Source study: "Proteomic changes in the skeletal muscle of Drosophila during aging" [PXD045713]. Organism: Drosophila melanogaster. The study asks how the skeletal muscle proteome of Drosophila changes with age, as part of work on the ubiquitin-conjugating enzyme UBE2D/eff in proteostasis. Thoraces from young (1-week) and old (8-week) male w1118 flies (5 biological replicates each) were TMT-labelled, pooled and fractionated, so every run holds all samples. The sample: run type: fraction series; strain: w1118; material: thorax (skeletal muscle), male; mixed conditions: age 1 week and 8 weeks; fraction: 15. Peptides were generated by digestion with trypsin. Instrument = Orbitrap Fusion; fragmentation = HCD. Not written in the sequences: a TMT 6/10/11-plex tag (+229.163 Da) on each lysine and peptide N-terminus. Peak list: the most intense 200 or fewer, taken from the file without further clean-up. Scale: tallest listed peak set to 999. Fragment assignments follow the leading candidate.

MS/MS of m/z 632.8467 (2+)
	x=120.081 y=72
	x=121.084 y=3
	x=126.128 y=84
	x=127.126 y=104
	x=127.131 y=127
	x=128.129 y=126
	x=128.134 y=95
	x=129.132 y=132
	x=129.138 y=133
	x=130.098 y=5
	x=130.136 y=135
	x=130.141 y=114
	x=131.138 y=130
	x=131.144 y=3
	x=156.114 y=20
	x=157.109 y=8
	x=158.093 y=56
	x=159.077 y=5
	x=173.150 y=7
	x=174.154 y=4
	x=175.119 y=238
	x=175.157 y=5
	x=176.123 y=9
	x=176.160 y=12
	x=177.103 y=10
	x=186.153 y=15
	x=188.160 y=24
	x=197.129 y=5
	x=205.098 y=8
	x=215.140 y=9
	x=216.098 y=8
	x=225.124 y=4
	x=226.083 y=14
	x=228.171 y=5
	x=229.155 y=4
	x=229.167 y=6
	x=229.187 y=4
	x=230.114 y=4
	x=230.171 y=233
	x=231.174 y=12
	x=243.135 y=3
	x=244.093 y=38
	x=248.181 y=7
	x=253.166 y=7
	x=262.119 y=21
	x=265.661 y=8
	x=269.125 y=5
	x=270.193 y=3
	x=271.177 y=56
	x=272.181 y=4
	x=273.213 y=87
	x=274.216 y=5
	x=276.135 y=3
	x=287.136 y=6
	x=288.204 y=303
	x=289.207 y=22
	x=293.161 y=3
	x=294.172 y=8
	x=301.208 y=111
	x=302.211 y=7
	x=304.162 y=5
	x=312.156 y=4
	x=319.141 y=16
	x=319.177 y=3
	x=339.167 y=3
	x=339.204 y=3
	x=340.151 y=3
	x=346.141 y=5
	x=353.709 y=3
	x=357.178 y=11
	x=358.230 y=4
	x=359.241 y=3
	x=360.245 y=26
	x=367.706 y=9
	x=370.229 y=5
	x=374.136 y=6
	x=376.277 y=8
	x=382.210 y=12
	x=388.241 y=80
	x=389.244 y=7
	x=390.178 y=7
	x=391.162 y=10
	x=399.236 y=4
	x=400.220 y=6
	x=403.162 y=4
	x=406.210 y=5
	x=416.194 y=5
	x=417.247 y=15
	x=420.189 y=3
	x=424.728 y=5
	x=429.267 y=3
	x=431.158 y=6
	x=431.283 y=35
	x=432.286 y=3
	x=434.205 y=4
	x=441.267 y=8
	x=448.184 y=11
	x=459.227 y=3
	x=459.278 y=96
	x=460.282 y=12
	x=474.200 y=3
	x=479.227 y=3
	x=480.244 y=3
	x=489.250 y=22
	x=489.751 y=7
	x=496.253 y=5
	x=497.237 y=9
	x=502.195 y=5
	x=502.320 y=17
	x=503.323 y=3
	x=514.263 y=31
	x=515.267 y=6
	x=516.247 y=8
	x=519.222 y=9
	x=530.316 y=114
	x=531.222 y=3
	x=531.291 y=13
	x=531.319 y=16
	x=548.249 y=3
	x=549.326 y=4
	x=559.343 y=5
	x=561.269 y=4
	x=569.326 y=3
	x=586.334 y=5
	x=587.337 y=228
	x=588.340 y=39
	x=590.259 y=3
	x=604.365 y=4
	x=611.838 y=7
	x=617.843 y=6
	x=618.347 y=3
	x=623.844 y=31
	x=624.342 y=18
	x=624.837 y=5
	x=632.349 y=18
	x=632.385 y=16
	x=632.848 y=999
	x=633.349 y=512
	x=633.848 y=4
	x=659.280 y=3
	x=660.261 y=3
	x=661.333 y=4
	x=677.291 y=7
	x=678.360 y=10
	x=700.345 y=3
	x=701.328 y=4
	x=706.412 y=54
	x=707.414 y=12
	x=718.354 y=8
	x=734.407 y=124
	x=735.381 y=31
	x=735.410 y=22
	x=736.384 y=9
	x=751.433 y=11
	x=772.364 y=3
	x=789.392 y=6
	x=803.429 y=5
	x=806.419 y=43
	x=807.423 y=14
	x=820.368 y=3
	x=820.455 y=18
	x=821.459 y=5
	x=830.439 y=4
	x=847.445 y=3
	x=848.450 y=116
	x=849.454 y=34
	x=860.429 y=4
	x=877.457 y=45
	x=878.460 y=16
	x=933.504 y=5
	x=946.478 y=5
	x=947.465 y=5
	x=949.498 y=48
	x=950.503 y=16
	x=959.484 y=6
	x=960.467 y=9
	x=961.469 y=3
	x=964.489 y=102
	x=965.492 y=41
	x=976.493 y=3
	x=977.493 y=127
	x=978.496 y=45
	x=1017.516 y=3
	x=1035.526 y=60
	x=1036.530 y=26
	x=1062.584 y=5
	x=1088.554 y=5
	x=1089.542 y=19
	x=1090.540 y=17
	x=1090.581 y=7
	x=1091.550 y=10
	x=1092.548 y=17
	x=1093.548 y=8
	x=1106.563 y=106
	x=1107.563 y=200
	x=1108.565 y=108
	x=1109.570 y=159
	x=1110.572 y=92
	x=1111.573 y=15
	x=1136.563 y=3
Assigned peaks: 120.081 is F immonium; 121.084 is F immonium 13C; 126.128 is tag reporter; 127.126 is tag reporter; 127.131 is tag reporter; 128.129 is tag reporter; 128.134 is tag reporter; 129.132 is tag reporter; 129.138 is tag reporter; 130.136 is tag reporter; 130.141 is tag reporter; 131.138 is tag reporter; 131.144 is tag reporter; 157.109 is y1-H2O; 158.093 is y1-NH3; 159.077 is int. SA; 175.119 is y1; 176.123 is y1 13C; 177.103 is int. GF-CO; 205.098 is int. GF; 215.140 is int. EL-CO; 216.098 is int. NE-CO; 225.124 is int. EL-H2O; 226.083 is int. NE-H2O; 230.114 is int. SAA; 230.171 is cleaved tag; 231.174 is cleaved tag 13C; 243.135 is int. EL; 244.093 is int. NE; 262.119 is int. FN; 270.193 is y2-H2O; 271.177 is y2-NH3; 272.181 is y2-NH3 13C; 273.213 is a1; 274.216 is a1 13C; 276.135 is int. AGF; 287.136 is int. SAAG; 288.204 is y2; 289.207 is y2 13C; 301.208 is b1; 302.211 is b1 13C; 319.141 is int. GFN; 339.167 is int. NEL-H2O; 357.178 is int. NEL; 360.245 is a2; 370.229 is b2-H2O; 388.241 is b2; 389.244 is b2 13C; 390.178 is int. AGFN; 391.162 is int. FNE; 399.236 is y3-H2O; 400.220 is y3-NH3; 417.247 is y3; 431.283 is a3; 432.286 is a3 13C; 441.267 is b3-H2O; 448.184 is int. GFNE; 459.278 is b3; 460.282 is b3 13C; 502.320 is a4; 503.323 is a4 13C; 514.263 is y4-NH3; 515.267 is y4-NH3 13C; 530.316 is b4; 531.291 is y4; 531.319 is b4 13C; 559.343 is a5; 569.326 is b5-H2O; 587.337 is b5; 588.340 is b5 13C; 623.844 is p-H2O++; 624.342 is p-H2O++ 13C; 632.848 is p++; 633.349 is p++ 13C; 633.848 is p++ 13C2; 661.333 is y5-NH3; 678.360 is y5; 706.412 is a6; 707.414 is a6 13C; 718.354 is y6-NH3; 734.407 is b6; 735.381 is y6; 735.410 is b6 13C; 736.384 is y6 13C; 789.392 is y7-NH3; 806.419 is y7; 807.423 is y7 13C; 820.455 is a7; 821.459 is a7 13C; 830.439 is b7-H2O; 848.450 is b7; 849.454 is b7 13C; 860.429 is y8-NH3; 877.457 is y8; 878.460 is y8 13C; 946.478 is y9-H2O; 947.465 is y9-NH3; 949.498 is a8; 950.503 is a8 13C; 959.484 is b8-H2O; 960.467 is b8-NH3; 961.469 is b8-NH3 13C; 964.489 is y9; 965.492 is y9 13C; 977.493 is b8; 978.496 is b8 13C; 1062.584 is a9; 1090.581 is b9
What it could be:
- ASAAGFNELR 0.99
Monoisotopic mass: 1263.6774 Da; Mass error: +1.1 ppm; Explained intensity: 82%; Bonds covered: 9 of 9; Neutral mass: 1263.679 Da; Order taken from the database: none